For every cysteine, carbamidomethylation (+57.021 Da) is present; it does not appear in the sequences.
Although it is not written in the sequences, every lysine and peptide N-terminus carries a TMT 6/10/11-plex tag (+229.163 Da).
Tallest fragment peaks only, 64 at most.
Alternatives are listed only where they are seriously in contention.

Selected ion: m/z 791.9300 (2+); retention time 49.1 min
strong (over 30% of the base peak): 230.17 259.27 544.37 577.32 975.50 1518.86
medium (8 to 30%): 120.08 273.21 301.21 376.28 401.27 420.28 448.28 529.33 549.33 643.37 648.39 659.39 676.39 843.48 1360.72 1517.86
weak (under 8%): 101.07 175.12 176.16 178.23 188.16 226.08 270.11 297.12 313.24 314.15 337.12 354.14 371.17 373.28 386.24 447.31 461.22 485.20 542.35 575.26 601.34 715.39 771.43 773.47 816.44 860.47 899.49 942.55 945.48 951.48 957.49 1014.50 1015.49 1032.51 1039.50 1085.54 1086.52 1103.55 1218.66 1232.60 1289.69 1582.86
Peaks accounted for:
120.08: Imm-F
230.17: whole tag
273.21: a_1
301.21: b_1
376.28: y_1
420.28: a_2
447.31: y_2
448.28: b_2
544.37: y_3
549.33: a_3
577.32: b_3
648.39: a_4
659.39: y_4
676.39: b_4
843.48: y_6-64
860.47: b_6-64
942.55: y_7-64
975.50: b_7-64
1039.50: b_7
1218.66: y_9-64
1582.86: precursor
Best match: AFEVM[+15.9949]TDPAK
Reliability: confident
Alternatives: n/a
Mods: oxidation on M5 | Elemental formula: C65[13C]8H117N13[15N]2O21S | Calculated monoisotopic mass: 1581.8478 Da | Mass error: -1.5 ppm | Bond coverage: 8 of 9 | Organism: Bacillus subtilis

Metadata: Derived from Bacillus subtilis PY79. Proteolytic enzyme: trypsin. The measurements were made on Orbitrap Fusion.